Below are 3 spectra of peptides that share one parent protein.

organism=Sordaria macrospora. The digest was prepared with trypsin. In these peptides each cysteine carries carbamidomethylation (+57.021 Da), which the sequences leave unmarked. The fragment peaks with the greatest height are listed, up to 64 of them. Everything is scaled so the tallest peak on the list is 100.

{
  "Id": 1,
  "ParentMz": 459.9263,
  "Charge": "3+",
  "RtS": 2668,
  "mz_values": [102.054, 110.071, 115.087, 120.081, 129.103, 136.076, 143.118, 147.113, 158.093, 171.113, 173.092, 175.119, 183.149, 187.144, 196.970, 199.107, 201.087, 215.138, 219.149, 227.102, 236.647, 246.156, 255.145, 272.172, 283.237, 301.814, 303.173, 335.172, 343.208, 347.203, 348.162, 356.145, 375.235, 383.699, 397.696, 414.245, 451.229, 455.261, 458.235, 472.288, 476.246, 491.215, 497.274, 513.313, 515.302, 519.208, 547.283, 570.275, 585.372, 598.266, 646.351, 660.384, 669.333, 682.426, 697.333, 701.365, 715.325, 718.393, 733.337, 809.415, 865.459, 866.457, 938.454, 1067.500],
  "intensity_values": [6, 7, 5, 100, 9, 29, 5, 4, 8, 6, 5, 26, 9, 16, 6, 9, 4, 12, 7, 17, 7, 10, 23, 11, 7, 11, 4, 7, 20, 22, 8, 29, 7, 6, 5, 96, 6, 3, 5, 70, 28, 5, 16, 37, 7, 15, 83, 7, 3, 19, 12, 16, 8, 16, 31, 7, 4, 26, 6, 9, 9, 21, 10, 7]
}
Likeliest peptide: KLSANFGFVAAPR
Chance of being right: 99%
Also possible: none
Fragment ions: [(175.119, "y1"), (272.172, "y2"), (343.208, "y3"), (414.245, "y4"), (513.313, "y5"), (660.384, "y6"), (718.393, "b7"), (865.459, "b8"), (158.093, "y1-NH3"), (255.145, "y2-NH3"), (497.274, "b5-NH3"), (701.365, "b7-NH3"), (120.081, "F immonium")]
Likely interfering peptide: ITPEEYVAETAR, charge 3, m/z 460.23; its peaks: b2 215.138, y2 246.156, y3 347.203, y4 476.246, y5 547.283, b5 570.275, y6 646.351, b6 733.337, y7 809.415, y8 938.454, y9 1067.500

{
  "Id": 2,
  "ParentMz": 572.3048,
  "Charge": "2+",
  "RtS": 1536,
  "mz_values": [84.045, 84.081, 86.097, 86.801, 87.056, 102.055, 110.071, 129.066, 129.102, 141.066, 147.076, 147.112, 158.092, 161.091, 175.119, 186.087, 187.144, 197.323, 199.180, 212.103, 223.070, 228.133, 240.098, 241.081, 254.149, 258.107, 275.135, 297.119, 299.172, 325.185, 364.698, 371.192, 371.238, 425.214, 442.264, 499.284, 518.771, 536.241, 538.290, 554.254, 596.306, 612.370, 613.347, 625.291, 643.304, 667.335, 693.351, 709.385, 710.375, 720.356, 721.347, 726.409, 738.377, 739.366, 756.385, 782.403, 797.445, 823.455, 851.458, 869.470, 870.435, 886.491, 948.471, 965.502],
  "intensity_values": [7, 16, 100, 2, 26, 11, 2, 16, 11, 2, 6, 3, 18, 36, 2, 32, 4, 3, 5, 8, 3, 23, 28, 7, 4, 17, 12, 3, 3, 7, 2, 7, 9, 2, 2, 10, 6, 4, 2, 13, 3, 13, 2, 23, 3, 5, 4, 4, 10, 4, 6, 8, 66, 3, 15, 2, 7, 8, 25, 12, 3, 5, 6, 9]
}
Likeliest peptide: EQGKEALLNAA
Chance of being right: 99%
Also possible: none
Fragment ions: [(161.091, "y2"), (275.135, "y3"), (886.491, "y9"), (258.107, "b2"), (643.304, "b6"), (756.385, "b7"), (869.470, "b8"), (371.192, "y4-NH3"), (240.098, "b2-H2O"), (241.081, "b2-NH3"), (297.119, "b3-H2O"), (425.214, "b4-H2O"), (554.254, "b5-H2O"), (625.291, "b6-H2O"), (738.377, "b7-H2O"), (739.366, "b7-NH3"), (851.458, "b8-H2O"), (965.502, "b9-H2O"), (518.771, "b10-H2O(2+)"), (102.055, "a1"), (158.092, "int(QG-CO)"), (186.087, "int(QG)"), (228.133, "int(LN)"), (299.172, "int(LNA)"), (442.264, "int(KEAL)"), (84.045, "E-H2O immonium"), (84.081, "K-NH3 immonium"), (86.097, "L/I immonium"), (87.056, "N immonium")]

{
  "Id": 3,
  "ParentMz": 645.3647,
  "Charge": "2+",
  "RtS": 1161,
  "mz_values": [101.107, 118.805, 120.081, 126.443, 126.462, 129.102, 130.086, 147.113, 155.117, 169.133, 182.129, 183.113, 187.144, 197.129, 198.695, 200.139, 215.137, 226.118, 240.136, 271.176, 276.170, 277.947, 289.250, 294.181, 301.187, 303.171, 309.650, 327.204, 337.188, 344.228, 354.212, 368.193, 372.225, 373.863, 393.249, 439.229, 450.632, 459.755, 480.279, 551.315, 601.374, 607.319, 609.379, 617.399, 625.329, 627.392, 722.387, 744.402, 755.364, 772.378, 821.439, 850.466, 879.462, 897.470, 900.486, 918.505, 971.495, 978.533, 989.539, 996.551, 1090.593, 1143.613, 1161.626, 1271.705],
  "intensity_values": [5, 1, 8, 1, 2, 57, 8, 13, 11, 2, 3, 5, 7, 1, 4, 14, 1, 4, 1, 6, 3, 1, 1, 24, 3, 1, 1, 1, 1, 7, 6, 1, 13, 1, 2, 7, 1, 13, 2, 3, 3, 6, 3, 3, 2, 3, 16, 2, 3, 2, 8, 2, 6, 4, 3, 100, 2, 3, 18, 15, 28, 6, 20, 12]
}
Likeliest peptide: KATAPVGNASVFK
Chance of being right: 99%
Also possible: none
Fragment ions: [(147.113, "y1"), (294.181, "y2"), (393.249, "y3"), (480.279, "y4"), (551.315, "y5"), (722.387, "y7"), (821.439, "y8"), (918.505, "y9"), (459.755, "y9(2+)"), (989.539, "y10"), (1090.593, "y11"), (1161.626, "y12"), (200.139, "b2"), (301.187, "b3"), (372.225, "b4"), (897.470, "b10"), (996.551, "b11"), (1143.613, "b12"), (129.102, "y1-H2O"), (130.086, "y1-NH3"), (276.170, "y2-H2O"), (900.486, "y9-H2O"), (182.129, "b2-H2O"), (183.113, "b2-NH3"), (354.212, "b4-H2O"), (879.462, "b10-H2O"), (978.533, "b11-H2O"), (101.107, "a1"), (344.228, "a4"), (169.133, "int(PV-CO)"), (197.129, "int(PV)"), (368.193, "int(PVGN)"), (439.229, "int(PVGNA)"), (120.081, "F immonium")]

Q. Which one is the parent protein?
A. 3'(2'),5'-bisphosphate nucleotidase (SMACR_04112, A0A8S8ZIN2).

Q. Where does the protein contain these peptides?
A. KATAPVGNASVFK (193-205), KLSANFGFVAAPR (355-367), EQGKEALLNAA (383-393).

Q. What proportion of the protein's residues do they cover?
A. They account for 37 of the protein's 393 residues (9%).